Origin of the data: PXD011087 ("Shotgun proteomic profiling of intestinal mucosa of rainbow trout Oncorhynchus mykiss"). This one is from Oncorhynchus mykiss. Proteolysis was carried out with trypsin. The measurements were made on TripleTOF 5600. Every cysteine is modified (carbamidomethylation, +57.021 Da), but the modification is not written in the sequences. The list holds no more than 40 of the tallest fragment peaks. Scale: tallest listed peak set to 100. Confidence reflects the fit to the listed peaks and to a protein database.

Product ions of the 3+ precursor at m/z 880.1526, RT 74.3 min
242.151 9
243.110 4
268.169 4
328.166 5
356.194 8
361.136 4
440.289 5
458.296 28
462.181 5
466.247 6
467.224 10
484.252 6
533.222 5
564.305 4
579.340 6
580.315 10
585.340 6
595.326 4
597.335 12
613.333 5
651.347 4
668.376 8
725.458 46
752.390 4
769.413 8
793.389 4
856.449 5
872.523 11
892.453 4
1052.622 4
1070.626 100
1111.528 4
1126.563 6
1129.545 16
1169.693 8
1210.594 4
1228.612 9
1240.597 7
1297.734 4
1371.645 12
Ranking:
* QLNQIATSSADVLQVPTFPGLPTIK | 0.99
Modified residues: none
Explained intensity: 84%
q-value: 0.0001
Order not fixed by the main ion series: Q1-L2, S9-D11, P16-T17, P19-L21, P22-K25
Assigned peaks: y4 (458.30); y7 (725.46); y8 (872.52); y10 (1070.63); y11 (1169.69); y11++ (585.34); y12 (1297.73); b2 (242.15); b3 (356.19); b4 (484.25); b5 (597.34); b6 (668.38); b7 (769.41); b8 (856.45); b11 (1129.55); b12 (1228.61); y4-H2O (440.29); y10-H2O (1052.62); b4-H2O (466.25); b4-NH3 (467.22); b5-NH3 (580.32); b6-NH3 (651.35); b7-NH3 (752.39); b11-H2O (1111.53); b12-H2O (1210.59); internal NQ (243.11); internal SSAD (361.14); internal PTFPGL (613.33)